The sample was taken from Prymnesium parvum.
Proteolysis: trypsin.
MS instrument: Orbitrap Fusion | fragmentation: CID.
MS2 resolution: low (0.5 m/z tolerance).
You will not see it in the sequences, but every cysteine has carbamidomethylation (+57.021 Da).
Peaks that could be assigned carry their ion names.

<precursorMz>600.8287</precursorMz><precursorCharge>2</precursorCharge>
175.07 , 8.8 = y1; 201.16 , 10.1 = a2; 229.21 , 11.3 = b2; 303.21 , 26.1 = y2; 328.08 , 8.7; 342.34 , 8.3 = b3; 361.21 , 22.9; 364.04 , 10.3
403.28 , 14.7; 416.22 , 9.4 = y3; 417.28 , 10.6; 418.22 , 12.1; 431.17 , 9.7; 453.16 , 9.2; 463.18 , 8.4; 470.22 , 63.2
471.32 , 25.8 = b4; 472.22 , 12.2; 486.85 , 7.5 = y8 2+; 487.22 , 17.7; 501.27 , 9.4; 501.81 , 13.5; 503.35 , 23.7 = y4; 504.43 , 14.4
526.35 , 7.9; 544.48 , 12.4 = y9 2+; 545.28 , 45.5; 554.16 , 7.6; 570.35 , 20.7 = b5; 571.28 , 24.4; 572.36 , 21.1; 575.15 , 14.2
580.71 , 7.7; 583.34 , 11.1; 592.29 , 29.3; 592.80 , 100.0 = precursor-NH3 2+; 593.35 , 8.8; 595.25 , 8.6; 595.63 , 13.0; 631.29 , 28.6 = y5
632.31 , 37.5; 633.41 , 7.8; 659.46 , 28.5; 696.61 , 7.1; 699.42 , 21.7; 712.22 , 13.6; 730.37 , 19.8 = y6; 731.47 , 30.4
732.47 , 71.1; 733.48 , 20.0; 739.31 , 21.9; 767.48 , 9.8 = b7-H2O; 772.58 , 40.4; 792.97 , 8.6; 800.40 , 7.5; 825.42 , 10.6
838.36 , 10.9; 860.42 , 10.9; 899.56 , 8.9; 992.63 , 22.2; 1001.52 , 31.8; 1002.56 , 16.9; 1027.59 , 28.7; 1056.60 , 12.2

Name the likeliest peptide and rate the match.
1) LDLEVQSLQR (prob. 0.99)

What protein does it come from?
Uncharacterized protein (AB1Y20_016371, A0AB34IF13), residues 47 to 56.

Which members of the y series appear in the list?
y1, y2, y3, y4, y5, y6, y8 and y9.

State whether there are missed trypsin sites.
Zero.